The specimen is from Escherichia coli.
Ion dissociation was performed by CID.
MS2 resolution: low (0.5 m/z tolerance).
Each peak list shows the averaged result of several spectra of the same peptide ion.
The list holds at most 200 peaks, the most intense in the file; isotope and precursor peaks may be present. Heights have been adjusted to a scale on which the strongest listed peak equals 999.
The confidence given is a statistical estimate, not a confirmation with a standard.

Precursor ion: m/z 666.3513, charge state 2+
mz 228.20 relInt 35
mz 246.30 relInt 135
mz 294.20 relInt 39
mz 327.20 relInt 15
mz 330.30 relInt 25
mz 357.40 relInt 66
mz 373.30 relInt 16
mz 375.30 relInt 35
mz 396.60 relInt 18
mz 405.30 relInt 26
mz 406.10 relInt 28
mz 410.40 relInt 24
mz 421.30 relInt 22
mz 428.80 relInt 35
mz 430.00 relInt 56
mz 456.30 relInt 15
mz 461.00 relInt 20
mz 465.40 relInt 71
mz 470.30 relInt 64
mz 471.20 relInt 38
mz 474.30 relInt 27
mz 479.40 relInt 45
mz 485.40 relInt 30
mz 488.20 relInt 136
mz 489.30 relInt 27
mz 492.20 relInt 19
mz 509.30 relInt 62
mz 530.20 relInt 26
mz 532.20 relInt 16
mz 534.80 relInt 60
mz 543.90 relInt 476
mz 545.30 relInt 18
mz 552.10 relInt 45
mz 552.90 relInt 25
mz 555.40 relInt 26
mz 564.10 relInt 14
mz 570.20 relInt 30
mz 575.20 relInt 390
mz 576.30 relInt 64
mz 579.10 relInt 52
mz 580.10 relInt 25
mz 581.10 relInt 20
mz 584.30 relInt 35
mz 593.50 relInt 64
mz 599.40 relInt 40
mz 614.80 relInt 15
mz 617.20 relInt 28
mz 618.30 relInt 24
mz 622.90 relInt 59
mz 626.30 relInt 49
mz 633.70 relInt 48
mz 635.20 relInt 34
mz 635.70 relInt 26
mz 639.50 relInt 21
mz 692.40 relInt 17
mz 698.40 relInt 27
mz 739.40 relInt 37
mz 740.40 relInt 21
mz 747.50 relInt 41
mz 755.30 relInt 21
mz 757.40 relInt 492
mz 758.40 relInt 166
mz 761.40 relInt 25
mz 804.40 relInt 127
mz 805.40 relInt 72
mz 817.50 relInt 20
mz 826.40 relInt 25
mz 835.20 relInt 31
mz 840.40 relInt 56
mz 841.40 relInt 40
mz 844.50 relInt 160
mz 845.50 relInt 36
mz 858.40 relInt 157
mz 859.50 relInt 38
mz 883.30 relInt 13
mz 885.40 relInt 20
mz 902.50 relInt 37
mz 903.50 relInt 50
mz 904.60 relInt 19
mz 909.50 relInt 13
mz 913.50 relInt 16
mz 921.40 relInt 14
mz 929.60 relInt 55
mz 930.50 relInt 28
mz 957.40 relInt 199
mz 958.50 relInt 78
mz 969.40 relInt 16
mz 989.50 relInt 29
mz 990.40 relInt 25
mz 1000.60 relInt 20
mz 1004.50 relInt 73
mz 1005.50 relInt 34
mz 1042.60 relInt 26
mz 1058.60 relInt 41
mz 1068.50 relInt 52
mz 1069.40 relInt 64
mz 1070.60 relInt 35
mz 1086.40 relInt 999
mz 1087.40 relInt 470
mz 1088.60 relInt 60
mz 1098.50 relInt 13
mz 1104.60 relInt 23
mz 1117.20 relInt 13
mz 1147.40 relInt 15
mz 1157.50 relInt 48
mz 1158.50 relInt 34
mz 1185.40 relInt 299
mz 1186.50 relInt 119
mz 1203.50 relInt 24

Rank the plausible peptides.
  PSFRPGDTVEVK (0.99)

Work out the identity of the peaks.
246.30 y2
375.30 y3
474.30 y4
575.20 y5
844.50 y8
1000.60 y9
488.20 b4
757.40 b7
858.40 b8
957.40 b9
1086.40 b10
543.90 b10^2
1185.40 b11
826.40 y8-H2O
840.40 b8-H2O
1068.50 b10-H2O
1069.40 b10-NH3
489.30 b4 M+1
576.30 y5 M+1
758.40 b7 M+1
845.50 y8 M+1
859.50 b8 M+1
958.50 b9 M+1
1070.60 b10-NH3 M+1
1087.40 b10 M+1
1186.50 b11 M+1